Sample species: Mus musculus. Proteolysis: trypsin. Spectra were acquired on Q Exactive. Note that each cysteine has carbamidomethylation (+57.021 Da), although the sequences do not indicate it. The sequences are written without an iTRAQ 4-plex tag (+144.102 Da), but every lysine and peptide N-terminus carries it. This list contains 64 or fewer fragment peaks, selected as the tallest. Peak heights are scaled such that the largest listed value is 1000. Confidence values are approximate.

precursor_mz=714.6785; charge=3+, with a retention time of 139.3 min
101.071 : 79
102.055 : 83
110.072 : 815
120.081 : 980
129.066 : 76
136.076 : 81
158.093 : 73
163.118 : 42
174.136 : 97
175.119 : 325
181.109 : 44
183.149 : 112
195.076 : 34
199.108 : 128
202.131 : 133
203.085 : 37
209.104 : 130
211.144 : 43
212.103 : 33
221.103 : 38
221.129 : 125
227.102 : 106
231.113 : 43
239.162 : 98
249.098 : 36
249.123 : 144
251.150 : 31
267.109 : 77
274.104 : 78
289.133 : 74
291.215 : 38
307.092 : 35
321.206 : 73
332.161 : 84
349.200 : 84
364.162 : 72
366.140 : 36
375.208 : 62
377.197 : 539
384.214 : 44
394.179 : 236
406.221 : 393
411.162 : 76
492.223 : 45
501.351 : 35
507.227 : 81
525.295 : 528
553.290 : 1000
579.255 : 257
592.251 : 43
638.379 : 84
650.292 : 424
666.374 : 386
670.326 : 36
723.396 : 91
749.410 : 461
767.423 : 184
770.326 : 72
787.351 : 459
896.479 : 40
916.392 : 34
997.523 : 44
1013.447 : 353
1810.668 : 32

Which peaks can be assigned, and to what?
553.290 [b4+], 120.081 [immonium F], 110.072 [immonium H], 377.197 [y3+], 525.295 [a4+], 749.410 [b6-H2O+], 787.351 [y7+], 650.292 [y6+], 406.221 [b3+], 666.374 [b5+], 1013.447 [y9+], 175.119 [y1+], 579.255 [y5+], 394.179 [y7++], 767.423 [b6+], 249.123 [internal TF], 202.131 [b1+], 209.104 [internal HA], 199.108 [internal PE-CO], 221.129 [internal TF-CO], 227.102 [internal PE], 174.136 [a1+], 349.200 [b2+], 638.379 [a5+], 102.055 [immonium E], 507.227 [y9++], 274.104 [internal ASD], 267.109 [internal EH], 411.162 [internal HASD], 289.133 [y2-NH3+], 158.093 [y1-NH3+], 321.206 [a2+], 364.162 [internal PEH], 770.326 [y7-NH3+], 492.223 [y4+], 181.109 [internal HA-CO], 997.523 [b8-H2O+], 231.113 [internal TF-H2O], 896.479 [b7-H2O+], 203.085 [internal AM], 249.098 [internal EH-H2O], 916.392 [y8+], 212.103 [internal NP]

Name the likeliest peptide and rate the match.
GFGFITFTNPEHASDAMR 99%

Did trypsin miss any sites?
None.